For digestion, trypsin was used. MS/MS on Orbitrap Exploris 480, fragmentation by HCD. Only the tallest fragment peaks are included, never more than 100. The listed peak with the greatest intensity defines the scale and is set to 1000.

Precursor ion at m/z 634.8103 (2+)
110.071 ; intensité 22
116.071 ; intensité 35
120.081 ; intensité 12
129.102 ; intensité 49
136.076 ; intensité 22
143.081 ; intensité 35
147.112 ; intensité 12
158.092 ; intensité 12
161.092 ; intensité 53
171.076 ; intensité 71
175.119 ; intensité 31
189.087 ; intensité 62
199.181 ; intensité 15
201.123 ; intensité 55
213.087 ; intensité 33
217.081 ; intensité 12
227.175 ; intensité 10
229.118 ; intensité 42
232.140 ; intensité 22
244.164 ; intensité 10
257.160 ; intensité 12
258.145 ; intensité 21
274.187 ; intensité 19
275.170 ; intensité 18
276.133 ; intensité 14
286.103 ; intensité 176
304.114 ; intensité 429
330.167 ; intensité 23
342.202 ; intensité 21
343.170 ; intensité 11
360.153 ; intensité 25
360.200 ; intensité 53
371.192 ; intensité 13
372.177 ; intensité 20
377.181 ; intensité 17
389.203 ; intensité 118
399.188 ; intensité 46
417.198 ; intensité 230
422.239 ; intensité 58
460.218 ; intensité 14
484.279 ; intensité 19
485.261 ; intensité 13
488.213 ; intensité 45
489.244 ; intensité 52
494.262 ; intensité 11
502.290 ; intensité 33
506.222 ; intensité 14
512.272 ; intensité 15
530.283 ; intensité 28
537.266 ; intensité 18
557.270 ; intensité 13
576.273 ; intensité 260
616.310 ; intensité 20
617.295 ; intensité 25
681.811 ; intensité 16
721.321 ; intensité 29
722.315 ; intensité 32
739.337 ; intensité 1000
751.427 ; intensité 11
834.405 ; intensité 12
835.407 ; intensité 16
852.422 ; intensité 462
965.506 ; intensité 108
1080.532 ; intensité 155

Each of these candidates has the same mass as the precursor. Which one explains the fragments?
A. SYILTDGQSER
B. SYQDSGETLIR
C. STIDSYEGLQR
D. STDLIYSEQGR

(D)
Matching b and y ions: 2 for A, 1 for B, 5 for C and 13 for D.

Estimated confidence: near certain
Fragment matches:
| m/z | ion |
|---|---|
| 136.076 | imm. Y |
| 158.092 | y1-NH3 |
| 161.092 | a2 |
| 171.076 | b2-H2O |
| 175.119 | y1 |
| 189.087 | b2 |
| 199.181 | int. LI-CO |
| 201.123 | int. DL-CO |
| 217.081 | int. TD |
| 227.175 | int. LI |
| 229.118 | int. DL |
| 232.140 | y2 |
| 286.103 | b3-H2O |
| 304.114 | b3 |
| 330.167 | int. TDL |
| 342.202 | int. DLI |
| 343.170 | y3-NH3 |
| 360.200 | y3 |
| 389.203 | a4 |
| 399.188 | b4-H2O |
| 417.198 | b4 |
| 489.244 | y4 |
| 502.290 | a5 |
| 512.272 | b5-H2O |
| 530.283 | b5 |
| 576.273 | y5 |
| 721.321 | y6-H2O |
| 722.315 | y6-NH3 |
| 739.337 | y6 |
| 834.405 | y7-H2O |
| 852.422 | y7 |
| 965.506 | y8 |
| 1080.532 | y9 |